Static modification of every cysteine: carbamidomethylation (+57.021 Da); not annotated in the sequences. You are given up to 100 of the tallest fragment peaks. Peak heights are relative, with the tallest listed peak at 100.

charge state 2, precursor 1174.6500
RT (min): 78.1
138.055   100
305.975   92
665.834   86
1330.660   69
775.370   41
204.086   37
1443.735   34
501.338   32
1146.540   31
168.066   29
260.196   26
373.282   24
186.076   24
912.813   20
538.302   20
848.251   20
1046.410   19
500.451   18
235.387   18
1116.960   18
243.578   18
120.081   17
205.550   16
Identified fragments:
y_2+ +LK 260.196
y_3+ +L 373.282
y_4+ +Q 501.338
b_6+ 775.370
b_9+ +LEE 1146.540
b_11+ +LA 1330.660
b_11++ 665.834
b_12+ +L 1443.735
imm. F 120.081
First choice: FRLENDLEELALYQIQLLK
ID confidence: 90%
Elemental formula: C108H174N26O32
Calculated mass: 2347.2787 Da
Precursor mass error: +2.9 ppm
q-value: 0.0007
Taxon: Homo sapiens
Observed mass: 2347.285 Da
Order not shown by the fragments: F1-D6, L7-E9, L10-A11, Y13-I15, L18-K19

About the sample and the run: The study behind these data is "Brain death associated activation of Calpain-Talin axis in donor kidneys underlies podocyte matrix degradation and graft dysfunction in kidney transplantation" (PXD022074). The biological source of the sample is Homo sapiens. The sample: run type: fraction series; material: kidney cortex biopsy, pooled; fraction: gel slice 12. The digesting enzyme was trypsin. Acquisition was done on Q Exactive HF.